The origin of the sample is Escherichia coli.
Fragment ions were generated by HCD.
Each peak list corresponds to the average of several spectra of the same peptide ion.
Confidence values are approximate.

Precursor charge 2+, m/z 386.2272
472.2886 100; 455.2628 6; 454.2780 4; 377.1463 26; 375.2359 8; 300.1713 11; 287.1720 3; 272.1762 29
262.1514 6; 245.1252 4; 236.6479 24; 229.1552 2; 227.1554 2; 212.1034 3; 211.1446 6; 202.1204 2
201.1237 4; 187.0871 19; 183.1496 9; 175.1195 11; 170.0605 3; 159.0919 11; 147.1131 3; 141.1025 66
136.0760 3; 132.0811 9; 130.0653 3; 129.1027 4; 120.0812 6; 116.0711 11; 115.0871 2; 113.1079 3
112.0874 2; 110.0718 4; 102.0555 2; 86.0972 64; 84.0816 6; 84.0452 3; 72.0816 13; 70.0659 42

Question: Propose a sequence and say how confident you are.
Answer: {"KGNPLSR": "almost certain, 98%"}

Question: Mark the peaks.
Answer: y1 +R 175.1195, y2 +S 262.1514, y3 +L 375.2359, y4 +P 472.2886, y4++ 236.6479, y2-NH3 245.1252, y4-H2O 454.2780, y4-NH3 455.2628, int. PL-CO 183.1496, int. LS 201.1237, int. PL 211.1446, int. NP 212.1034, imm P 70.0659, imm K-NH3 84.0816, imm L/I 86.0972, imm R-NH3 112.0874

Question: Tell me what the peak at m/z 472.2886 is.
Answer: The ion at m/z 472.2886 is y4, corresponding to the last 4 residues (PLSR), charge 1+.